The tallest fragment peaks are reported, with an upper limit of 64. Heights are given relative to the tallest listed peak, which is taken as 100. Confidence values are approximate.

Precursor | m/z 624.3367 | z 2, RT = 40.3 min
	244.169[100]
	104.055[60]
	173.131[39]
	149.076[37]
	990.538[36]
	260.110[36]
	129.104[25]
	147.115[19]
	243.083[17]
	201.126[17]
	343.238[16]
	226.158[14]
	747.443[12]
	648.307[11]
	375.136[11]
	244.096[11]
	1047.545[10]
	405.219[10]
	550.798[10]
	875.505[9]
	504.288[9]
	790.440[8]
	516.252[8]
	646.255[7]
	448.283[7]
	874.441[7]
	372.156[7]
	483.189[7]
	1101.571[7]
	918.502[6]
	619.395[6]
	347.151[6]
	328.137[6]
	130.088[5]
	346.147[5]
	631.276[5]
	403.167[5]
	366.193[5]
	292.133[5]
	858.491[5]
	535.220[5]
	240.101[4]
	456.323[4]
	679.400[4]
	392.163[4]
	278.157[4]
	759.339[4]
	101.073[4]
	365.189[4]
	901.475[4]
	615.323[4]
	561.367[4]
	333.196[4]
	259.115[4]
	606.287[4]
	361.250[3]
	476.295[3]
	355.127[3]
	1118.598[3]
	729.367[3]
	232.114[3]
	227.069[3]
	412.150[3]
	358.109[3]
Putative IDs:
  SLEQNDLSTLK 99%
Modifications: none
Formula: C52H90N14O21
Precursor mass error: +14.7 ppm
Explained intensity: 25%
Backbone bonds with an ion: 7 of 10
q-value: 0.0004
Organism: Leuconostoc gasicomitatum
Precursor neutral mass: 1246.659 Da
Residues the ladder does not order: S1-L2, N5-D6, T9-L10
Assigned peaks:
Imm-Q 101.073
y1-H2O 129.104
y1-NH3 130.088
y1 147.115
a2 173.131
b2 201.126
y3-H2O 343.238
y3 361.250
internal EQN 372.156
y4 448.283
y5 561.367
y7 790.440
y8-NH3 901.475
y8 918.502
y9 1047.545

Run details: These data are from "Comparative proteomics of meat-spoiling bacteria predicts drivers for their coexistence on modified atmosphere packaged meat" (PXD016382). Experimental condition: material: bacterial cells; medium: meat simulation medium; time: exponential growth phase. The digestion used trypsin. Setup: Q Exactive HF-X, HCD.